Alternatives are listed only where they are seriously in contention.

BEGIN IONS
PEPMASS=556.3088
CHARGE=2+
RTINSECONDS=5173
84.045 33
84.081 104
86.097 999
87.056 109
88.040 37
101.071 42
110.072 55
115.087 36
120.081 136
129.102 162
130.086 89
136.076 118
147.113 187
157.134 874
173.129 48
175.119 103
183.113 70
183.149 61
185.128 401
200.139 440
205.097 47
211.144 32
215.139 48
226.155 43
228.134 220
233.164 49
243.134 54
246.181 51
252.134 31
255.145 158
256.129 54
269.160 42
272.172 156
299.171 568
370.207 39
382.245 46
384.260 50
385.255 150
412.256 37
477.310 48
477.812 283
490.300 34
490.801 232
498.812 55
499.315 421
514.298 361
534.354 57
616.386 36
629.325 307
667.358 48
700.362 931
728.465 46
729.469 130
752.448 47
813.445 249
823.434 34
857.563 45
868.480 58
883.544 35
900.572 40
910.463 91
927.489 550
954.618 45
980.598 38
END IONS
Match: AINIADELPR 0.99
Source protein: sn-1-specific diacylglycerol lipase ABHD11 (ABHD11, Q8NFV4)
Residues: 177-186
Taxon: Homo sapiens
Order taken from the database: A1-I2
Peaks accounted for: immonium E-H2O 84.045, immonium L/I 86.097, immonium N 87.056, immonium D 88.040, a2 157.134, y1 175.119, int. LP-CO 183.149, b2 185.128, int. IN-CO 200.139, int. LP 211.144, int. EL-CO 215.139, int. IN 228.134, int. EL 243.134, y2-NH3 255.145, y2 272.172, b3 299.171, a4 384.260, y3 385.255, b4 412.256, y4 514.298, y5 629.325, y6 700.362, y7 813.445, y8-NH3 910.463, y8 927.489

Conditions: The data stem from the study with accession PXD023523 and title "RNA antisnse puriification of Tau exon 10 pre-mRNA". In terms of species, the sample is from Homo sapiens. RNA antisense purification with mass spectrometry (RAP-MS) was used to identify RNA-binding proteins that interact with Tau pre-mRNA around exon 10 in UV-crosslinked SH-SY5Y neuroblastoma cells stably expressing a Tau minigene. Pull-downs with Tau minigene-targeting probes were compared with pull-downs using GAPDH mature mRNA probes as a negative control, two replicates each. Conditions of this sample: strain: SH-SY5Y; material: cells; genotype: stably expressing Tau minigene; treatment: Tau minigene pre-mRNA probe pull-down; extract: RNA antisense purification after UV crosslinking. The digesting enzyme was trypsin. MS2 spectra: HCD, acquired on Q Exactive HF.